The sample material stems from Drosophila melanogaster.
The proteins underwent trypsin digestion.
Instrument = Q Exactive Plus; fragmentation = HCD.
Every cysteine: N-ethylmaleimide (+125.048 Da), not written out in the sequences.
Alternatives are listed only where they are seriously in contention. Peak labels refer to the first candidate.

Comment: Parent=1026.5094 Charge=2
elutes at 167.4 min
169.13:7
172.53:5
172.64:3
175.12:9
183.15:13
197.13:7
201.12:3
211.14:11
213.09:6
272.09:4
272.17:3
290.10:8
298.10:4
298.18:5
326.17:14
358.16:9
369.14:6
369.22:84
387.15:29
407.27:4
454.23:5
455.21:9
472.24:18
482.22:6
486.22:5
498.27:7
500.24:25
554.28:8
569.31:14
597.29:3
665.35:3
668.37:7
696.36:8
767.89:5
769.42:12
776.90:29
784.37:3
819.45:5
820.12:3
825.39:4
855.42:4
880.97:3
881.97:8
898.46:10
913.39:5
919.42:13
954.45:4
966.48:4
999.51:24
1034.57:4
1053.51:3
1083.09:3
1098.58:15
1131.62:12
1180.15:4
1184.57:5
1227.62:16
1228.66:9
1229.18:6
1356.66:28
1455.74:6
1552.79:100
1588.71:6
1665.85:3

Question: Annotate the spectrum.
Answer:
- y14, 1552.79
- y3, 369.22
- b4, 387.15
- y14++, 776.90
- y12, 1356.66
- b5, 500.24
- y9, 999.51
- a5, 472.24
- y11, 1227.62
- y10, 1098.58
- int. DPL, 326.17
- y5, 569.31
- int. PL-CO, 183.15
- y7, 769.42
- int. PL, 211.14
- y8, 898.46
- int. PVEE, 455.21
- int. VEE, 358.16
- y1, 175.12
- b3, 290.10
- b7, 696.36
- y16++, 881.97
- int. PVEEV, 554.28
- y6, 668.37
- y4, 498.27
- int. PV, 197.13
- int. PV-CO, 169.13
- int. DP, 213.09
- b5-H2O, 482.22
- b4-H2O, 369.14
- y13, 1455.74
- y14-H2O++, 767.89
- b9, 954.45
- b3-H2O, 272.09
- int. PLPV, 407.27
- b8, 825.39
- y2, 272.17
- b10, 1053.51
- b6, 597.29
- int. PLPVEE, 665.35
- int. VT, 201.12

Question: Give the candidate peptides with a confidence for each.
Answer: SSDPLPVEEVTETVAEPPR (prob. 99%)

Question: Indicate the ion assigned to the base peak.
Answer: The peak at m/z 1552.79 comes from y14, that is, the last 14 residues (PVEEVTETVAEPPR), charge 1+.

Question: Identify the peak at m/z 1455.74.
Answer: m/z 1455.74 is assigned as y13, that is, the last 13 residues (VEEVTETVAEPPR), charge 1+.

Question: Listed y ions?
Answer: y1, y2, y3, y4, y5, y6, y7, y8, y9, y10, y11, y12, y13, y14 and y16.

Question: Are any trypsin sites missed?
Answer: There are none.